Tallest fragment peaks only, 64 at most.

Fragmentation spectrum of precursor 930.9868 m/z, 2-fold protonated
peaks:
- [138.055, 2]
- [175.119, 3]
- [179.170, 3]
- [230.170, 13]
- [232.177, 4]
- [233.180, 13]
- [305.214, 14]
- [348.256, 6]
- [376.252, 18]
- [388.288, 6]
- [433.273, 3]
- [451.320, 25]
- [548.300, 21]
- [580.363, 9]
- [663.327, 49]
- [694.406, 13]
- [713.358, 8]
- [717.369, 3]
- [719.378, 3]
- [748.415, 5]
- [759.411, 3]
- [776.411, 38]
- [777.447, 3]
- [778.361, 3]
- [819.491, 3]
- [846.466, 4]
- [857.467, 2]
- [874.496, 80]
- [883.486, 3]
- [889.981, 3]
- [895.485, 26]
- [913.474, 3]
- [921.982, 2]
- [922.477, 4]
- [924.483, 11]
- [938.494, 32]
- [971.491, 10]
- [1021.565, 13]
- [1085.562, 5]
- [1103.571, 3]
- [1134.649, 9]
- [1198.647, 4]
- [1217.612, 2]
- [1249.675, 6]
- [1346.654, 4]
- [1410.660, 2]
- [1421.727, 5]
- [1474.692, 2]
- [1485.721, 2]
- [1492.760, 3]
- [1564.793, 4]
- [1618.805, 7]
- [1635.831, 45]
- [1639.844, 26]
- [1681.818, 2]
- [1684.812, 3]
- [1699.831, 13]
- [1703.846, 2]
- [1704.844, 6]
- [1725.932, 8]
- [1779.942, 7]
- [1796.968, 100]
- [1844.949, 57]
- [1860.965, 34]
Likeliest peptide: [TMTpro]-AGDDLFPM[Oxidation]NEK[TMTpro] - high
Mods: a TMTpro tag on the N-terminus, oxidation on M8 and a TMTpro tag on K11 | Formula: C69[13C]14H131N15[15N]4O26S | Monoisotopic mass: 1859.9584 Da | Precursor mass error: +0.3 ppm | Backbone bonds with an ion: 9 of 10 | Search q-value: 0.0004 | Protein: aldose reductase (LOC103050065, A0A9F2QV28) | Position in protein: 96-106 | Protein's organism: Python bivittatus | Stretches of unproven order: P7-M8
Peak identities: 305.214 = whole tag, 348.256 = a1, 376.252 = b1, 433.273 = b2, 451.320 = y1, 548.300 = b3, 580.363 = y2, 663.327 = b4, 694.406 = y3, 748.415 = a5, 776.411 = b5, 777.447 = y4-CH4SO, 874.496 = y5-CH4SO, 921.982 = precursor-H2O 2+, 922.477 = precursor-NH3 2+, 938.494 = y5, 1021.565 = y6-CH4SO, 1085.562 = y6, 1103.571 = b8-CH4SO, 1134.649 = y7-CH4SO, 1198.647 = y7, 1217.612 = b9-CH4SO, 1249.675 = y8-CH4SO, 1346.654 = b10-CH4SO, 1410.660 = b10, 1421.727 = y10-CH4SO, 1485.721 = y10, 1860.965 = precursor

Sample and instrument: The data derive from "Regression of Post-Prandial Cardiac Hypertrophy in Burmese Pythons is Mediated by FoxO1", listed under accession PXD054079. Taxonomy: Python bivittatus. Sample details: material: heart ventricle tissue; mixed: pooled feeding timepoints (TMT multiplex). Digestion protease: trypsin. Which instrument? Q Exactive HF-X. These are deconvoluted peaks, so an ion of higher charge, the precursor included, can appear at its 1+ m/z.